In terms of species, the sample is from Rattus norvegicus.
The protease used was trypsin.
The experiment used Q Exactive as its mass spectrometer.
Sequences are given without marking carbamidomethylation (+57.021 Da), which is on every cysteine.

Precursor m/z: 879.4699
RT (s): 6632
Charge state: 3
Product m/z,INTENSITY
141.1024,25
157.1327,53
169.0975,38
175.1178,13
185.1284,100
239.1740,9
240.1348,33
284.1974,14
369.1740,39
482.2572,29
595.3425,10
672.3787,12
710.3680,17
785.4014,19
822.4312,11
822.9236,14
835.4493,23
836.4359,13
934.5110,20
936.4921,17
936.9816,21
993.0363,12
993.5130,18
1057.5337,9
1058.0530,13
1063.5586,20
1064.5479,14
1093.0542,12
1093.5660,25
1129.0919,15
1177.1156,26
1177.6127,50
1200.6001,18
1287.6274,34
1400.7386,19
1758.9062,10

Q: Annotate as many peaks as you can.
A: y1 175.1178, y5 672.3787, y6 835.4493, y7 934.5110, y8 1063.5586, y9 1200.6001, y10 1287.6274, y11 1400.7386, y14^2+ 822.4312, y15 1758.9062, y16^2+ 936.4921, y17^2+ 993.0363, y18^2+ 1057.5337, y19^2+ 1093.0542, y21^2+ 1177.1156, b2 185.1284, b3 284.1974, a2 157.1327, internal PA-CO 141.1024, internal PA 169.0975, internal PAA 240.1348, internal PAAELL 595.3425, y21^2+ isotope 1177.6127

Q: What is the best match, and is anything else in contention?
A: ALVPAAELLDSGVISHEVYQQLQR
Probability: 0.99

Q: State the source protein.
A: Plectin (Plec, P30427), residues 3119 to 3142; the same sequence is also encoded elsewhere (other genes: 1).

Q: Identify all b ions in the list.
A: b2 and b3.

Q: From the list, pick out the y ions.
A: y1, y5, y6, y7, y8, y9, y10, y11, y14, y15, y16, y17, y18, y19 and y21.